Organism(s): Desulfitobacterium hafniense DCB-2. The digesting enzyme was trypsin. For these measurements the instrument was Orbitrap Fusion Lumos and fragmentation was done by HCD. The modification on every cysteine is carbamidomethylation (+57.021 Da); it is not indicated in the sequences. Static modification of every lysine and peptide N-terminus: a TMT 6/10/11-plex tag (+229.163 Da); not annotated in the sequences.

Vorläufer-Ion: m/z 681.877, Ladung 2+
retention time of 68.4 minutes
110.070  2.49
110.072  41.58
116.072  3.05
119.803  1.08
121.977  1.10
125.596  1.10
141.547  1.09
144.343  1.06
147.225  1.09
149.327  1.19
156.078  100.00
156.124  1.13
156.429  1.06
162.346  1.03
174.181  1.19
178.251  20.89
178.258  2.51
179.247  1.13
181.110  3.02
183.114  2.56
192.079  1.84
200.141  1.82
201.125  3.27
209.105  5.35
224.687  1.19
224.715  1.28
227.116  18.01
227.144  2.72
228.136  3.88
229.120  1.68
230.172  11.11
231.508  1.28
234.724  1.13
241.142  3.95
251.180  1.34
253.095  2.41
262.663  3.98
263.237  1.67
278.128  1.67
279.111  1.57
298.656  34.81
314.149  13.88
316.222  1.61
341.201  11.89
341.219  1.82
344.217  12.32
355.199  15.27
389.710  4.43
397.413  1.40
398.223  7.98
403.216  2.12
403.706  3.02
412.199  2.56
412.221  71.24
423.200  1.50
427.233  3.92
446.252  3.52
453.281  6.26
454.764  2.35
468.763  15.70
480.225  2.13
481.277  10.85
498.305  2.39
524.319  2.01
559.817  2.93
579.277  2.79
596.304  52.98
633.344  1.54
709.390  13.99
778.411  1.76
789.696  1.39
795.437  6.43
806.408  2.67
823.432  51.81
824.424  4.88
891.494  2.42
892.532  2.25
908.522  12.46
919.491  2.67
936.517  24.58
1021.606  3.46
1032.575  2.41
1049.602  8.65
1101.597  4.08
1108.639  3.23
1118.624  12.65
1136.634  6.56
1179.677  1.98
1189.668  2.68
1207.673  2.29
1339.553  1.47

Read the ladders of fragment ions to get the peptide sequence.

Charge 2+ and m/z 681.877 put the neutral mass of the precursor at 1361.739 Da.

y ladder (C-terminus first), start = water + proton (19.018):
y1 156.078: +137.060 = H
y2 227.116: +71.038 = A
y3 314.149: +87.033 = S
y4 427.233: +113.084 = L/I
Remaining mass between the last y ion and MH+: 935.51 = a gap (residues unknown)

b ions read from the N-terminal end; the starting point is a proton (1.007):
b1 344.217: +343.210 = N with the terminal +229.16
b2 481.277: +137.060 = H
b3 596.304: +115.027 = D
b4 709.390: +113.086 = L/I
b5 823.432: +114.042 = N
b6 936.517: +113.085 = L/I
b7 1049.602: +113.085 = L/I
b8 1136.634: +87.032 = S
b9 1207.673: +71.039 = A
Gap between the last b ion and the whole peptide (MH+, less water): 137.06 = H

NHDINLLSAH matches; calculated mass 1361.725 Da. Note that the steps do not separate L from I.

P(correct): 0.99
Fragment matches: 110.072 (H immonium), 156.078 (y1), 183.114 (int. LS-H2O), 200.141 (int. IN-CO), 201.125 (int. LS), 209.105 (y2-H2O), 227.116 (y2), 228.136 (int. IN), 229.120 (int. DI), 230.172 (cleaved tag), 253.095 (int. HD), 314.149 (y3), 316.222 (a1), 341.219 (int. INL), 344.217 (b1), 403.216 (b5-H2O++), 403.706 (b5-NH3++), 412.221 (b5++), 427.233 (y4), 453.281 (a2), 468.763 (b6++), 480.225 (int. HDIN), 481.277 (b2), 559.817 (b8-H2O++), 579.277 (b3-NH3), 596.304 (b3), 709.390 (b4), 795.437 (a5), 806.408 (b5-NH3), 823.432 (b5), 908.522 (a6), 919.491 (b6-NH3), 936.517 (b6), 1021.606 (a7), 1032.575 (b7-NH3), 1049.602 (b7), 1108.639 (a8), 1118.624 (b8-H2O), 1136.634 (b8), 1179.677 (a9), 1189.668 (b9-H2O), 1207.673 (b9)